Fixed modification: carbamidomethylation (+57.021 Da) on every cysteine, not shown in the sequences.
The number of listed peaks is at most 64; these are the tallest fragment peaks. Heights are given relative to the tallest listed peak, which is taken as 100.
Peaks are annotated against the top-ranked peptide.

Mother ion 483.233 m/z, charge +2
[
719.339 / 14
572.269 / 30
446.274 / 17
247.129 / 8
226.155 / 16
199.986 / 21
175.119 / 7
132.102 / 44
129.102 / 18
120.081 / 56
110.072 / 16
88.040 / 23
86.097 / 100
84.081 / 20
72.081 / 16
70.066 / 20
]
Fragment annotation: 70.066: immonium P; 84.081: immonium K-NH3; 86.097: immonium L/I; 88.040: immonium D; 120.081: immonium F; 132.102: y1; 226.155: b2; 247.129: y2; 572.269: b6; 719.339: b7
Best hit: KPSSGDFDL, probability 99%
Mods: none; Calculated mass: 964.4502 Da; Matched intensity: 78%; Species: Rattus norvegicus; Precursor neutral mass: 964.451 Da; Cleavage: one end was not made by the enzyme; Residues whose order the peaks leave open: K1-P2, S3-D6

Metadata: Source organism: Rattus norvegicus. The sample: method: nanoLC-MS/MS, data-dependent acquisition, label-free. The proteins had been digested by trypsin.